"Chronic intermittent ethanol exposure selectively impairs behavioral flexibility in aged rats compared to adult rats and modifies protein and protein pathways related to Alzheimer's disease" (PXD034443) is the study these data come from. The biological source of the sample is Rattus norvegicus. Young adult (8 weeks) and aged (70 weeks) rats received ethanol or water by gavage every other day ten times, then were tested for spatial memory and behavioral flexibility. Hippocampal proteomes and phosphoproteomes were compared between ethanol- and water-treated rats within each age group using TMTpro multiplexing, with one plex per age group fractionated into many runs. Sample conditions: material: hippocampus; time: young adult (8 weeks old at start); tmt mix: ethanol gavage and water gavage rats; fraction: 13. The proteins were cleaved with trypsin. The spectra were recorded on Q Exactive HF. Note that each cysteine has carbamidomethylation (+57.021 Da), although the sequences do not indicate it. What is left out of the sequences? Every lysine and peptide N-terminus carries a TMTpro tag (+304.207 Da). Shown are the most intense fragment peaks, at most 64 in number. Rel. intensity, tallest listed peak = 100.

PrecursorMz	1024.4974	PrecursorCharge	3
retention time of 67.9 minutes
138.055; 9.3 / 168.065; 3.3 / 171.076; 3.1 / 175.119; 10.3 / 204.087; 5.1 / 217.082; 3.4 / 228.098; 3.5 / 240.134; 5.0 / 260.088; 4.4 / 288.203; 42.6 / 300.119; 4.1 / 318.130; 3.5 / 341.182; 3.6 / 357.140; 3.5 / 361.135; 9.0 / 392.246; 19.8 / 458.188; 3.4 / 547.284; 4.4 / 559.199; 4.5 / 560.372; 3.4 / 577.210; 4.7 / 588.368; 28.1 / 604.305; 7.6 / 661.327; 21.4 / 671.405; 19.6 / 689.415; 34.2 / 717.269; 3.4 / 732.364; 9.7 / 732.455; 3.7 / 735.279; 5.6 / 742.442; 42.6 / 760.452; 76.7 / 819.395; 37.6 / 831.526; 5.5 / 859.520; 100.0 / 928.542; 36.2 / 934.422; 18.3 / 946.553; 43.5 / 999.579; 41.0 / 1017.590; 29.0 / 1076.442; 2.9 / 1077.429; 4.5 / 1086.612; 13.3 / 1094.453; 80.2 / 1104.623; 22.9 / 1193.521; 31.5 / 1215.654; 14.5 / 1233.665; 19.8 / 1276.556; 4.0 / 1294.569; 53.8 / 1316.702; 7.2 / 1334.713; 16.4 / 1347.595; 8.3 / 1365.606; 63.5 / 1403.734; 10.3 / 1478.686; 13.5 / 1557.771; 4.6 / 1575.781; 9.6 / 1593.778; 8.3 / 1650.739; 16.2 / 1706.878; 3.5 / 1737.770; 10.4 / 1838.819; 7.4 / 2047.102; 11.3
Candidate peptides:
1) SPVTAVSASETSGDIATVCDSAGGGSDLR - high
Modifications: only the fixed ones; Molecular formula: C118[13C]7H208N34[15N]2O51S; Monoisotopic mass: 3070.4685 Da; Explained intensity: 93%; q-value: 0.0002; Precursor neutral mass: 3070.470 Da; Stretches of unproven order: P2-V3, G13-D14, G25-D27
Explained peaks: 175.119 -> y_1 | 217.082 -> internal SE | 260.088 -> internal SGD | 288.203 -> y_2 | 300.119 -> internal SET-H2O | 318.130 -> internal SET | 361.135 -> internal TSGD | 392.246 -> b_1 | 547.284 -> y_5 | 560.372 -> a_3 | 588.368 -> b_3 | 604.305 -> y_6 | 661.327 -> y_7 | 671.405 -> b_4-H2O | 689.415 -> b_4 | 732.364 -> y_8 | 732.455 -> a_5 | 742.442 -> b_5-H2O | 760.452 -> b_5 | 819.395 -> y_9 | 831.526 -> a_6 | 859.520 -> b_6 | 928.542 -> b_7-H2O | 934.422 -> y_10 | 946.553 -> b_7 | 999.579 -> b_8-H2O | 1017.590 -> b_8 | 1076.442 -> y_11-H2O | 1077.429 -> y_11-NH3 | 1086.612 -> b_9-H2O | 1094.453 -> y_11 | 1104.623 -> b_9 | 1193.521 -> y_12 | 1215.654 -> b_10-H2O | 1233.665 -> b_10 | 1276.556 -> y_13-H2O | 1294.569 -> y_13 | 1316.702 -> b_11-H2O | 1334.713 -> b_11 | 1347.595 -> y_14-H2O | 1365.606 -> y_14 | 1403.734 -> b_12-H2O | 1478.686 -> y_15 | 1575.781 -> b_14-H2O | 1650.739 -> y_17 | 1706.878 -> b_15 | 1737.770 -> y_18 | 1838.819 -> y_19